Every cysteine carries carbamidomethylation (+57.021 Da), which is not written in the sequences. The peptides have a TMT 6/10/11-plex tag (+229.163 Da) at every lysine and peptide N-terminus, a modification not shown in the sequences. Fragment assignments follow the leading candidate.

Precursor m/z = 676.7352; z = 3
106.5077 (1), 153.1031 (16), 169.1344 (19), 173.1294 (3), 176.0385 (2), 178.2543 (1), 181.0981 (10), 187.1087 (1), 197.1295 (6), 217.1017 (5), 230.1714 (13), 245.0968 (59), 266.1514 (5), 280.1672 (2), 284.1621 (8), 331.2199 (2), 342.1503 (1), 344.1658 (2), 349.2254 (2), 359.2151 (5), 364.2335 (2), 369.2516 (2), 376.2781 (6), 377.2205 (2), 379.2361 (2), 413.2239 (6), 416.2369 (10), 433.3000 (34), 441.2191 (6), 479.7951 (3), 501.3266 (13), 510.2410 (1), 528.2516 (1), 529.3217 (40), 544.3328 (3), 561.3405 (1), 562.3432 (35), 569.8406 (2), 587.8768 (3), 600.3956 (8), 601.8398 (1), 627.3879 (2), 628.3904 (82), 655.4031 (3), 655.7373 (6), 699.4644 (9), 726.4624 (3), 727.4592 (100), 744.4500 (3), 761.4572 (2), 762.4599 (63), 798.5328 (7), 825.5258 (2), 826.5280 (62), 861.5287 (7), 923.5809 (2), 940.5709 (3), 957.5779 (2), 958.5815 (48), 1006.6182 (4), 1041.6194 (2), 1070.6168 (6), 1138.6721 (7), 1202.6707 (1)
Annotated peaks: 376.2781 y1; 433.3000 y2; 562.3432 y3; 762.4599 y5; 861.5287 y6; 958.5815 y7; 479.7951 y7++; 1202.6707 y9; 601.8398 y9++; 359.2151 b1; 416.2369 b2; 529.3217 b3; 628.3904 b4; 727.4592 b5; 826.5280 b6; 923.5809 b7; 1070.6168 b8; 544.3328 y3-H2O; 744.4500 y5-H2O; 940.5709 y7-H2O; 1041.6194 y8-CH4SO; 1138.6721 y9-CH4SO; 569.8406 y9-CH4SO++; 1006.6182 b8-CH4SO; 331.2199 a1; 501.3266 a3; 600.3956 a4; 699.4644 a5; 798.5328 a6; 655.4031 p-CH4SO+++; 169.1344 int. VP-CO; 187.1087 int. VS; 197.1295 int. VP; 217.1017 int. PM[+15.9949]-CO; 245.0968 int. PM[+15.9949]; 266.1514 int. PVS-H2O; 284.1621 int. PVS; 342.1503 int. PM[+15.9949]P; 344.1658 int. VPM[+15.9949]; 369.2516 int. GIVV; 441.2191 int. VPM[+15.9949]P; 528.2516 int. PM[+15.9949]PVS; 230.1714 tag ion; 655.7373 p-CH4SO+++ M+1
Potential peptides:
1) EGIVVVPM[+15.9949]PVSIEGK: firm
Modifications: oxidation on M8
Mass error: +4.7 ppm
Intensity explained: 92%
Bonds covered: 13 of 14
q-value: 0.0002
Protein match: DegV family protein (Dhaf_2746, B8FWG0)
Residues the ladder does not order: S11-I12

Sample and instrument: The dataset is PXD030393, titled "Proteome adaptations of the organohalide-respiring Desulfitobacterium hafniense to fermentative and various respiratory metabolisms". Species sampled: Desulfitobacterium hafniense DCB-2. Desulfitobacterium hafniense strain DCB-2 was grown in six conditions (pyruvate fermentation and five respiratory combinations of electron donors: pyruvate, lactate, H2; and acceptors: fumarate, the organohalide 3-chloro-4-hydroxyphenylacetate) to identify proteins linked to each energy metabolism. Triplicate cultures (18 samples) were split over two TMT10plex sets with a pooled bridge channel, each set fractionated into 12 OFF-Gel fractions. Conditions of this sample: strain: DCB-2; material: cells; extract: OFF-Gel peptide fraction; fraction: 02. Enzyme: trypsin. Fragmentation was carried out by HCD, with Orbitrap Fusion Lumos as the instrument.